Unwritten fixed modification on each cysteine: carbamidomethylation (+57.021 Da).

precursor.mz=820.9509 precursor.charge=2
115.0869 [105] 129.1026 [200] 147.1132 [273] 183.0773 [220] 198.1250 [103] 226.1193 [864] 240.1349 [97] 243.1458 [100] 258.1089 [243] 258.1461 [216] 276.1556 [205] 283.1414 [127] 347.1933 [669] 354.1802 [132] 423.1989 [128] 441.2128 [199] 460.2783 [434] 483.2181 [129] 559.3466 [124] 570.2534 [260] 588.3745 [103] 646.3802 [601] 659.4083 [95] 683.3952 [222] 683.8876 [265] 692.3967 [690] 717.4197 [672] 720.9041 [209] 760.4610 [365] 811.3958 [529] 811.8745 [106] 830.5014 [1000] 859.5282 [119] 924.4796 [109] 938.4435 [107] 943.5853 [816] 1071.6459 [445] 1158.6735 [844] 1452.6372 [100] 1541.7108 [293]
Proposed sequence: [+42.0106]-SAGPQSQLLASVIAEK (99%)
Elemental formula: C71H121N19O25
Monoisotopic mass: 1639.8781 Da
Precursor mass error: +5.6 ppm
Intensity explained: 86%
Bonds covered: 13 of 15
From protein: Beta-adducin (ADD2, P35612)
Measured neutral mass: 1639.887 Da
Residues the ladder does not order: S1-A2, P4-Q5
What each peak is: {"y_1": 147.1132, "y_2": 276.1556, "y_3": 347.1933, "y_4": 460.2783, "y_5": 559.3466, "y_6": 646.3802, "y_7": 717.4197, "y_8": 830.5014, "y_9": 943.5853, "y_10": 1071.6459, "y_11": 1158.6735, "y_13 2+": 692.3967, "y_14 2+": 720.9041, "b_3": 258.1089, "b_5": 483.2181, "b_6": 570.2534, "b_8": 811.3958, "b_9": 924.4796, "y_1-H2O": 129.1026, "y_2-H2O": 258.1461, "y_13-H2O 2+": 683.3952, "y_13-NH3 2+": 683.8876, "b_2-H2O": 183.0773, "internal PQ-CO": 198.1250, "internal PQ": 226.1193, "internal GPQ": 283.1414, "internal AGPQ": 354.1802, "internal PQSQ": 441.2128}

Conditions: Derived from Homo sapiens. The digest was prepared with trypsin. The fragments were produced by HCD.